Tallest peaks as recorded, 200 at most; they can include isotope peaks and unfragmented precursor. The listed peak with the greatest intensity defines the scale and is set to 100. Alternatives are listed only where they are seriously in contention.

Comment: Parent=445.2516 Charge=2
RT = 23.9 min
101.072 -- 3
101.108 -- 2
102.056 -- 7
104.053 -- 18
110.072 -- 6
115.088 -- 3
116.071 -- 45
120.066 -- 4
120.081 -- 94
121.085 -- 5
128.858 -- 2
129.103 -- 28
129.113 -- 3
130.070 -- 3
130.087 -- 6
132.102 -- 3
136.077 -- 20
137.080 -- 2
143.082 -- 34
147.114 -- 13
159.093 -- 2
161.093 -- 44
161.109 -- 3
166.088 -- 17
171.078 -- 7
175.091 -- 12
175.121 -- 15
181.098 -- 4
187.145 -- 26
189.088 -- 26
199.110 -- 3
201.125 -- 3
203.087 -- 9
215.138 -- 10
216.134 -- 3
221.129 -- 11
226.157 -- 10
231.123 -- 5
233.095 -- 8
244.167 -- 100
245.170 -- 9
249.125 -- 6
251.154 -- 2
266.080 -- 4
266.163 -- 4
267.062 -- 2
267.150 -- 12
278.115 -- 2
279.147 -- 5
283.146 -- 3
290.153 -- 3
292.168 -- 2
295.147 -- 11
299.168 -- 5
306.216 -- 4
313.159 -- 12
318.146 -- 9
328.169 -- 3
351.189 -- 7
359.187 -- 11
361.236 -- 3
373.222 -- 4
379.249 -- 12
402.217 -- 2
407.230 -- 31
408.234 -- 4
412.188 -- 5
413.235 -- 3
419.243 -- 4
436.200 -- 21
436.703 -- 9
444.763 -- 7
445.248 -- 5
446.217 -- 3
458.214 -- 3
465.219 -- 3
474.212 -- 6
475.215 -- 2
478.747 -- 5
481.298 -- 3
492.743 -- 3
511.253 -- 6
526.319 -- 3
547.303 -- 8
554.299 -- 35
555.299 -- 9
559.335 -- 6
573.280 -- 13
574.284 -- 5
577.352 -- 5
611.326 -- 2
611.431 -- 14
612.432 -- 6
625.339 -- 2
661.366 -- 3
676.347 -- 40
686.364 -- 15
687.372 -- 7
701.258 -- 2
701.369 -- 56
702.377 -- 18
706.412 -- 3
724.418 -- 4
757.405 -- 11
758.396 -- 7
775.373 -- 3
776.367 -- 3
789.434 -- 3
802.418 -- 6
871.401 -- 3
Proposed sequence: KHIPTFF, long shot, 30%
Annotation: 101.108 (a1) | 110.072 (imm. H) | 120.081 (imm. F) | 121.085 (imm. F isotope) | 166.088 (y1) | 266.163 (b2) | 295.147 (y2-H2O) | 313.159 (y2) | 361.236 (b3-H2O) | 379.249 (b3) | 511.253 (y4) | 559.335 (b5-H2O) | 577.352 (b5) | 706.412 (b6-H2O) | 724.418 (b6)

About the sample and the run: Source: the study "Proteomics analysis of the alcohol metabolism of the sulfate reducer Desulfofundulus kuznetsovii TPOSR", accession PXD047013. The material is from Desulfofundulus sp. TPOSR. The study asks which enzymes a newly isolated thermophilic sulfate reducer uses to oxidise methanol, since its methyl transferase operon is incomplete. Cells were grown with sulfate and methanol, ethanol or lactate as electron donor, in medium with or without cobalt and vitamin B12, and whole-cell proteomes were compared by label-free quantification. The sample: strain: TPOSR (DSM 110707); genome: GCF_011393055.1; material: cells; treatment: methanol (20 mM) as electron donor; time: mid-exponential phase. Cleavage enzyme: trypsin. The peptide ions were fragmented by HCD; the mass spectrometer was Orbitrap Exploris 480.